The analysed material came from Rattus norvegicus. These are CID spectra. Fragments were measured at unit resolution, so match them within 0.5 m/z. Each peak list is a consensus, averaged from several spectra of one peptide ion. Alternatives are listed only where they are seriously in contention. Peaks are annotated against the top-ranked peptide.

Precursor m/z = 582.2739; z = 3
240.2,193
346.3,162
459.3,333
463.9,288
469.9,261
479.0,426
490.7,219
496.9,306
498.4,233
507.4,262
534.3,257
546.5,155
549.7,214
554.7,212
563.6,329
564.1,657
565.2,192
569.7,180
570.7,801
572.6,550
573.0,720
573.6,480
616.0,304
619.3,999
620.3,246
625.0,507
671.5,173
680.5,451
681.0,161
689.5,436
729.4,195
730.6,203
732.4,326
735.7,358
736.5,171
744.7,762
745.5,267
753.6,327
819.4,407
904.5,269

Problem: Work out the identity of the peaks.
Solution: y3 (346.3); y4 (459.3); y5 (619.3); y6 (732.4); y7 (819.4); y8++ (479.0); y10++ (625.0); y11++ (689.5); y12++ (753.6); b2 (240.2); b7++ (463.9); b8++ (507.4); b9++ (564.1); y8-H2O++ (469.9); y9-H2O++ (534.3); b8-H2O++ (498.4); y5 isotope (620.3)

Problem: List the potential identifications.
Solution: Q(pyro)KQEYEHSIC(cam)INGR
Probability: 0.99
Runners-up: none

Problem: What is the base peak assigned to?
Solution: Identity of m/z 619.3: y5 - the last 5 residues (CINGR), charge 1+.

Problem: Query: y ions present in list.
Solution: y3, y4, y5, y6, y7, y8, y10, y11 and y12.

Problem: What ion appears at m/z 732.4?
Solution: The peak at m/z 732.4 is assigned to y6, which represents the last 6 residues (ICINGR), charge 1+.

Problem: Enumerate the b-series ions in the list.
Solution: b2, b7, b8 and b9.